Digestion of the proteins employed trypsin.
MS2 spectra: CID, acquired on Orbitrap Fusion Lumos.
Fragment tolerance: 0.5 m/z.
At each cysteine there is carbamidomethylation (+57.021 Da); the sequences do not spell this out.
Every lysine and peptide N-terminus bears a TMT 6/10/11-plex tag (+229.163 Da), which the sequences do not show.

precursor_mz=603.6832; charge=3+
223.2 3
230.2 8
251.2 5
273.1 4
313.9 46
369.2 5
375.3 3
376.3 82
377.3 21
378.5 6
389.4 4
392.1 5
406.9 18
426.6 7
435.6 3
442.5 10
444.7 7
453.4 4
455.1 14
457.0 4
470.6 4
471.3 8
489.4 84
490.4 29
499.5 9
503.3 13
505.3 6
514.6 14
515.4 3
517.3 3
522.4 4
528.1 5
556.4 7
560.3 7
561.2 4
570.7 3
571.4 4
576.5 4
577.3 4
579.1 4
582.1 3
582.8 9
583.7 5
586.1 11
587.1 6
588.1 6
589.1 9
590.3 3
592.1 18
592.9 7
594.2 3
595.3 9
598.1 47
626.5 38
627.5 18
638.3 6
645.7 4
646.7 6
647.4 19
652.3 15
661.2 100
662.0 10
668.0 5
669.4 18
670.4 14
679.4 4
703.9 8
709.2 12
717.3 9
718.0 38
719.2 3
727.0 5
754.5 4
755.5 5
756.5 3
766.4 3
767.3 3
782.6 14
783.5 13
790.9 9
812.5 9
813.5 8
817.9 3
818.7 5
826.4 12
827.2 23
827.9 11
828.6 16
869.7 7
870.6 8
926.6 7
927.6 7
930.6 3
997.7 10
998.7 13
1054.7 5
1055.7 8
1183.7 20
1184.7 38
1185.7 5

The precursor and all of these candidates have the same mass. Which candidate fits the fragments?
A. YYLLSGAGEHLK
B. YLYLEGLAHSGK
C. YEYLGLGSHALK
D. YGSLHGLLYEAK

The answer is YYLLSGAGEHLK, option A. Matches (b and y ions) = 23 for A, 9 for B, 7 for C and 5 for D.

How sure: almost certain, 99%
Assigned peaks:
mz,ion
376.3,y1+
489.4,y2+
626.5,y3+
313.9,y3++
755.5,y4+
812.5,y5+
406.9,y5++
442.5,y6++
514.6,y8++
709.2,y11++
556.4,b2+
669.4,b3+
782.6,b4+
869.7,b5+
926.6,b6+
997.7,b7+
499.5,b7++
1054.7,b8+
1183.7,b9+
661.2,b10++
717.3,b11++
598.1,precursor-H2O+++
377.3,y1+ M+1
490.4,y2+ M+1
756.5,y4+ M+1